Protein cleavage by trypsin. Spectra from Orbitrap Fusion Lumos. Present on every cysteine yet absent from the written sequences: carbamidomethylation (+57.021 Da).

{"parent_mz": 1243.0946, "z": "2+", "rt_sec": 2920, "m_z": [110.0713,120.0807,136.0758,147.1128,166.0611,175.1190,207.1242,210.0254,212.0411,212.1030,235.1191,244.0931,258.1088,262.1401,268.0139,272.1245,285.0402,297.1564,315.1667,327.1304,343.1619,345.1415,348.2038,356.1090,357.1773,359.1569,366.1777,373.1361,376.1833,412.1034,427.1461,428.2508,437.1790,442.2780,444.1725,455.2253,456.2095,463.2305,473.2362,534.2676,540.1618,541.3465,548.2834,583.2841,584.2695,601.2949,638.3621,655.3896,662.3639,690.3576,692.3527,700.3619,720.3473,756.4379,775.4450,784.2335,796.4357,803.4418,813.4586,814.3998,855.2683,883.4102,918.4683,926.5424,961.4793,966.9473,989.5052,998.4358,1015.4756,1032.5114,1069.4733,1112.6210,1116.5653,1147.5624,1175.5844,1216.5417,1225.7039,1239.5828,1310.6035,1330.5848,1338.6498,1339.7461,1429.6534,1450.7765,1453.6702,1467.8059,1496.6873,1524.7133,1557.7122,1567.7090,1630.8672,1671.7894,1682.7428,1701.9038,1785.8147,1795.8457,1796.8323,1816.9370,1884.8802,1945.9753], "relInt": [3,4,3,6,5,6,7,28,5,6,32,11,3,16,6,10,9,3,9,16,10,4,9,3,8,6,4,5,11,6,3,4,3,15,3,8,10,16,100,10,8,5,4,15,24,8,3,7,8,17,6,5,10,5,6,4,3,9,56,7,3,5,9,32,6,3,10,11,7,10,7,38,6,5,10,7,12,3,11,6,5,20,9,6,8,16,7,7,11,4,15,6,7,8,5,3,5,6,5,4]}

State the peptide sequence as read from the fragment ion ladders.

Precursor record: m/z 1243.0946 | charge 2+ | neutral mass 2484.175 Da.

The y series is read from the C-terminus and starts from water plus a proton (19.018):
y1 147.1128: +128.0950 = K
y2 262.1401: +115.0273 = D
y3 376.1833: +114.0432 = N
y4 473.2362: +97.0529 = P
y5 601.2949: +128.0587 = Q
y6 700.3619: +99.0670 = V
y7 814.3998: +114.0379 = N
y8 961.4793: +147.0795 = F
y9 1032.5114: +71.0321 = A
y11 1310.6035: +278.0921 = a gap that fits D + Y, or F + M, or M + M(+15.99) (order open)
y12 1496.6873: +186.0838 = W
y13 1567.7090: +71.0217 = A
y14 1682.7428: +115.0338 = D
y15 1795.8457: +113.1029 = L/I
From the end of the y ladder to the whole peptide (MH+): 689.34 = an unresolved gap

b ladder as read from the N-terminus, with a proton (1.007) as the base:
b? 272.1245: +271.1172 = a gap that fits D + R (order open)
b? 343.1619: +71.0374 = A
b? 690.3576: +347.1957 = an unresolved gap
b? 803.4418: +113.0842 = L/I
b? 918.4683: +115.0265 = D
b? 989.5052: +71.0369 = A
b? 1175.5844: +186.0792 = W
b? 1338.6498: +163.0654 = Y
b? 1453.6702: +115.0204 = D
b? 1524.7133: +71.0431 = A
b? 1671.7894: +147.0761 = F
b? 1785.8147: +114.0253 = N
b? 1884.8802: +99.0655 = V

What the steps support is [gap 271.1172]A[gap 347.1957]LDAWYDAFNVQPNDK; they leave the rest open. L stands for leucine or isoleucine, which have the same mass.

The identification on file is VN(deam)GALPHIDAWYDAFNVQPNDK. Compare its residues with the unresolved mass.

271.1172 = VN(deam)G (calculated 271.117)
347.1957 = LPH (calculated 347.196)
The whole peptide comes to 2484.171 Da, against 2484.175 measured.

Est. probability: 95%
Assigned peaks: 473.2362 y4, 584.2695 y5-NH3, 690.3576 b7, 463.2305 int PHID, 262.1401 y2, 327.1304 int PND, 583.2841 y5-H2O, 1310.6035 y11, 244.0931 int N(deam)GA, 376.1833 y3, 1032.5114 y9, 989.5052 b10, 720.3473 int PHIDAW, 534.2676 int PHIDA, 343.1619 b4, 272.1245 b3, 1175.5844 b11, 456.2095 y4-NH3, 315.1667 a4, 918.4683 b9, 803.4418 b8, 348.2038 int LPH, 455.2253 y4-H2O, 1453.6702 b13, 662.3639 a7, 357.1773 int N(deam)GAL, 601.2949 y5, 1682.7428 y14, 1015.4756 y17++, 1496.6873 y12, 1524.7133 b14, 814.3998 y7, 1671.7894 b15, 961.4793 y8, 775.4450 a8, 147.1128 y1, 359.1569 y3-NH3, 1338.6498 b12, 1785.8147 b16, 700.3619 y6, 1884.8802 b17, 1567.7090 y13, 366.1777 int HID, 120.0807 Imm-F, 110.0713 Imm-H, 136.0758 Imm-Y, 1795.8457 y15, 966.9473 y16++